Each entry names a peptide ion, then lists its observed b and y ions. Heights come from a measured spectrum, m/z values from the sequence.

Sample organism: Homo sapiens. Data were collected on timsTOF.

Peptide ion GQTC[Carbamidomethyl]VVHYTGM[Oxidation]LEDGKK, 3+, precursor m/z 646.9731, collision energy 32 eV
peak_mz 647.808; abundance 1.00; label y11^2
peak_mz 877.416; abundance 0.78; label y15^2
peak_mz 689.383; abundance 0.66; label y6
peak_mz 697.343; abundance 0.56; label y12^2
peak_mz 579.279; abundance 0.55; label y10^2
peak_mz 826.892; abundance 0.36; label y14^2
peak_mz 332.229; abundance 0.34; label y3
peak_mz 447.166; abundance 0.33; label b4
peak_mz 1393.678; abundance 0.33; label y12
peak_mz 1157.551; abundance 0.30; label y10
peak_mz 994.487; abundance 0.27; label y9
peak_mz 287.135; abundance 0.25; label b3
peak_mz 645.302; abundance 0.24; label b6
peak_mz 893.440; abundance 0.24; label y8
peak_mz 625.768; abundance 0.23; label b11^2
peak_mz 1294.610; abundance 0.13; label y11
peak_mz 746.877; abundance 0.10; label y13^2

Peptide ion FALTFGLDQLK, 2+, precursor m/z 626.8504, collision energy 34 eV
peak_mz 673.388; abundance 1.00; label y6
peak_mz 1034.588; abundance 0.76; label y9
peak_mz 820.456; abundance 0.66; label y7
peak_mz 219.113; abundance 0.62; label b2
peak_mz 921.504; abundance 0.58; label y8
peak_mz 332.197; abundance 0.58; label b3
peak_mz 503.282; abundance 0.49; label y4
peak_mz 433.245; abundance 0.36; label b4
peak_mz 260.197; abundance 0.33; label y2
peak_mz 388.255; abundance 0.25; label y3
peak_mz 993.504; abundance 0.20; label b9
peak_mz 1105.625; abundance 0.17; label y10
peak_mz 616.366; abundance 0.15; label y5
peak_mz 580.313; abundance 0.14; label b5
peak_mz 637.334; abundance 0.10; label b6
peak_mz 1106.588; abundance 0.08; label b10

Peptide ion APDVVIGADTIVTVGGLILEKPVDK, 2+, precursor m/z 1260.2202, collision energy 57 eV
peak_mz 595.345; abundance 1.00; label b6
peak_mz 1252.678; abundance 0.89; label b13
peak_mz 1052.562; abundance 0.85; label b11
peak_mz 458.261; abundance 0.82; label y4
peak_mz 482.261; abundance 0.81; label b5
peak_mz 939.478; abundance 0.77; label b10
peak_mz 828.483; abundance 0.64; label y7
peak_mz 1467.878; abundance 0.54; label y14
peak_mz 1111.672; abundance 0.51; label y10
peak_mz 1168.694; abundance 0.51; label y11
peak_mz 723.404; abundance 0.46; label b8
peak_mz 715.398; abundance 0.44; label y6
peak_mz 838.430; abundance 0.44; label b9
peak_mz 1408.768; abundance 0.44; label b15
peak_mz 383.193; abundance 0.41; label b4
peak_mz 652.366; abundance 0.38; label b7
peak_mz 1682.010; abundance 0.31; label y16
peak_mz 284.124; abundance 0.30; label b3
peak_mz 586.356; abundance 0.29; label y5

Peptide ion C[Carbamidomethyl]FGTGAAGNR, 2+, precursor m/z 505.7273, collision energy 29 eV
peak_mz 703.348; abundance 1.00; label y8
peak_mz 594.234; abundance 0.64; label b6
peak_mz 545.279; abundance 0.63; label y6
peak_mz 365.128; abundance 0.53; label b3
peak_mz 308.106; abundance 0.48; label b2
peak_mz 488.258; abundance 0.43; label y5
peak_mz 523.197; abundance 0.40; label b5
peak_mz 417.220; abundance 0.38; label y4
peak_mz 346.183; abundance 0.37; label y3
peak_mz 646.327; abundance 0.25; label y7
peak_mz 466.175; abundance 0.21; label b4
peak_mz 850.417; abundance 0.21; label y9

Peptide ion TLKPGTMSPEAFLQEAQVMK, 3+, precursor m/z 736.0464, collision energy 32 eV
peak_mz 521.766; abundance 1.00; label b10^2
peak_mz 557.284; abundance 0.88; label b11^2
peak_mz 473.755; abundance 0.77; label y8^2
peak_mz 547.289; abundance 0.77; label y9^2
peak_mz 630.818; abundance 0.77; label b12^2
peak_mz 343.234; abundance 0.73; label b3
peak_mz 705.360; abundance 0.73; label y6
peak_mz 576.317; abundance 0.65; label y5
peak_mz 1164.608; abundance 0.62; label y10
peak_mz 278.153; abundance 0.60; label y2
peak_mz 695.855; abundance 0.58; label y12^2
peak_mz 964.993; abundance 0.57; label b18^2
peak_mz 687.360; abundance 0.57; label b13^2
peak_mz 729.396; abundance 0.54; label b7
peak_mz 932.453; abundance 0.51; label y17^2
peak_mz 833.419; abundance 0.51; label y7
peak_mz 816.428; abundance 0.49; label b8
peak_mz 1113.561; abundance 0.45; label b11
peak_mz 598.356; abundance 0.44; label b6
peak_mz 815.911; abundance 0.41; label b15^2
peak_mz 855.415; abundance 0.39; label y15^2
peak_mz 1093.571; abundance 0.34; label y9
peak_mz 996.500; abundance 0.32; label y18^2
peak_mz 1293.651; abundance 0.31; label y11
peak_mz 505.280; abundance 0.30; label y4
peak_mz 739.371; abundance 0.26; label y13^2
peak_mz 1260.629; abundance 0.25; label b12
peak_mz 946.503; abundance 0.24; label y8
peak_mz 1042.524; abundance 0.21; label b10

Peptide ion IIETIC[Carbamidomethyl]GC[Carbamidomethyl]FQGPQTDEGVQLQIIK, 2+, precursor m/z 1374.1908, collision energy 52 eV
peak_mz 457.266; abundance 1.00; label b4
peak_mz 501.340; abundance 0.84; label y4
peak_mz 730.380; abundance 0.64; label b6
peak_mz 570.350; abundance 0.51; label b5
peak_mz 787.402; abundance 0.50; label b7
peak_mz 1279.581; abundance 0.45; label b11
peak_mz 1653.881; abundance 0.43; label y15
peak_mz 1222.559; abundance 0.41; label b10
peak_mz 1376.634; abundance 0.36; label b12
peak_mz 1468.801; abundance 0.33; label y13
peak_mz 898.572; abundance 0.32; label y8
peak_mz 742.482; abundance 0.30; label y6
peak_mz 373.281; abundance 0.30; label y3
peak_mz 1605.740; abundance 0.30; label b14
peak_mz 614.424; abundance 0.28; label y5
peak_mz 1027.615; abundance 0.24; label y9

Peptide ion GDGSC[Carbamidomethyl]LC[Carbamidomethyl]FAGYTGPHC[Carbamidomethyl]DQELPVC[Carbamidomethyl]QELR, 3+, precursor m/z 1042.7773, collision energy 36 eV
peak_mz 1325.596; abundance 1.00; label y22^2
peak_mz 417.246; abundance 0.86; label y3
peak_mz 1051.475; abundance 0.62; label y17^2
peak_mz 705.335; abundance 0.60; label y5
peak_mz 897.323; abundance 0.56; label b8
peak_mz 773.853; abundance 0.54; label y12^2
peak_mz 969.943; abundance 0.53; label y16^2
peak_mz 1113.438; abundance 0.49; label b20^2
peak_mz 1115.504; abundance 0.46; label y19^2
peak_mz 968.360; abundance 0.44; label b9
peak_mz 1189.039; abundance 0.44; label y20^2
peak_mz 1405.611; abundance 0.39; label y23^2
peak_mz 1079.986; abundance 0.34; label y18^2
peak_mz 1269.054; abundance 0.34; label y21^2
peak_mz 901.456; abundance 0.34; label y7
peak_mz 590.224; abundance 0.30; label b6
peak_mz 919.420; abundance 0.25; label y15^2
peak_mz 545.304; abundance 0.21; label y4
peak_mz 1271.641; abundance 0.18; label y10

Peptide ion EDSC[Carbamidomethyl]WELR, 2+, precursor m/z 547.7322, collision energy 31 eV
peak_mz 603.325; abundance 1.00; label y4
peak_mz 417.246; abundance 0.74; label y3
peak_mz 288.203; abundance 0.48; label y2
peak_mz 332.109; abundance 0.23; label b3
peak_mz 850.388; abundance 0.21; label y6
peak_mz 763.356; abundance 0.18; label y5
peak_mz 920.345; abundance 0.15; label b7
peak_mz 965.415; abundance 0.11; label y7

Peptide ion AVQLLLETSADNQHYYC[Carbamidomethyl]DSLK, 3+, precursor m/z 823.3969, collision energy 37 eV
peak_mz 1028.968; abundance 1.00; label y17^2
peak_mz 851.362; abundance 0.92; label y14^2
peak_mz 972.426; abundance 0.86; label y16^2
peak_mz 1085.510; abundance 0.67; label y18^2
peak_mz 1149.539; abundance 0.67; label y19^2
peak_mz 260.197; abundance 0.64; label y2
peak_mz 868.514; abundance 0.64; label b8
peak_mz 1003.967; abundance 0.58; label b17^2
peak_mz 299.171; abundance 0.55; label b3
peak_mz 1085.472; abundance 0.54; label y8
peak_mz 785.350; abundance 0.53; label y6
peak_mz 800.838; abundance 0.49; label y13^2
peak_mz 347.229; abundance 0.47; label y3
peak_mz 525.340; abundance 0.42; label b5
peak_mz 757.322; abundance 0.37; label y12^2
peak_mz 412.255; abundance 0.36; label b4
peak_mz 915.884; abundance 0.33; label y15^2
peak_mz 462.256; abundance 0.32; label y4
peak_mz 1061.481; abundance 0.31; label b18^2
peak_mz 638.424; abundance 0.30; label b6
peak_mz 767.466; abundance 0.27; label b7
peak_mz 622.286; abundance 0.26; label y5
peak_mz 1255.653; abundance 0.23; label b12
peak_mz 955.546; abundance 0.21; label b9
peak_mz 948.413; abundance 0.20; label y7
peak_mz 1026.583; abundance 0.12; label b10

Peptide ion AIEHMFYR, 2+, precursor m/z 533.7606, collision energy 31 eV
peak_mz 882.393; abundance 1.00; label y6
peak_mz 616.291; abundance 0.75; label y4
peak_mz 753.350; abundance 0.43; label y5
peak_mz 485.251; abundance 0.22; label y3
peak_mz 314.171; abundance 0.14; label b3
peak_mz 451.230; abundance 0.14; label b4
peak_mz 338.182; abundance 0.11; label y2
peak_mz 729.339; abundance 0.10; label b6
peak_mz 582.270; abundance 0.06; label b5
peak_mz 995.477; abundance 0.06; label y7

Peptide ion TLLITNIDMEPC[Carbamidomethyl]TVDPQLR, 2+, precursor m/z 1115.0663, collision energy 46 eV
peak_mz 513.314; abundance 1.00; label y4
peak_mz 441.307; abundance 0.54; label b4
peak_mz 1214.583; abundance 0.48; label y10
peak_mz 884.509; abundance 0.48; label b8
peak_mz 656.398; abundance 0.46; label b6
peak_mz 542.355; abundance 0.43; label b5
peak_mz 328.223; abundance 0.39; label b3
peak_mz 727.410; abundance 0.39; label y6
peak_mz 769.482; abundance 0.38; label b7
peak_mz 1345.624; abundance 0.33; label y11
peak_mz 1085.541; abundance 0.33; label y9
peak_mz 828.457; abundance 0.30; label y7
peak_mz 1460.651; abundance 0.27; label y12
peak_mz 1015.549; abundance 0.26; label b9
peak_mz 1144.592; abundance 0.26; label b10
peak_mz 628.341; abundance 0.18; label y5
peak_mz 1573.735; abundance 0.17; label y13

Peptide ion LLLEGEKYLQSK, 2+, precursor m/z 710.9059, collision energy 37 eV
peak_mz 1194.636; abundance 1.00; label y10
peak_mz 475.287; abundance 0.91; label y4
peak_mz 469.302; abundance 0.75; label b4
peak_mz 227.175; abundance 0.68; label b2
peak_mz 655.366; abundance 0.66; label b6
peak_mz 946.524; abundance 0.59; label b8
peak_mz 1307.721; abundance 0.54; label y11
peak_mz 952.510; abundance 0.53; label y8
peak_mz 234.145; abundance 0.51; label y2
peak_mz 895.488; abundance 0.40; label y7

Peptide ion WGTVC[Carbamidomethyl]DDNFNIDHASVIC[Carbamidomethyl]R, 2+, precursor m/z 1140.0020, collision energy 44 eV
peak_mz 448.234; abundance 1.00; label y3
peak_mz 834.309; abundance 0.97; label b7
peak_mz 842.430; abundance 0.64; label y7
peak_mz 1070.541; abundance 0.51; label y9
peak_mz 957.457; abundance 0.38; label y8
peak_mz 547.302; abundance 0.26; label y4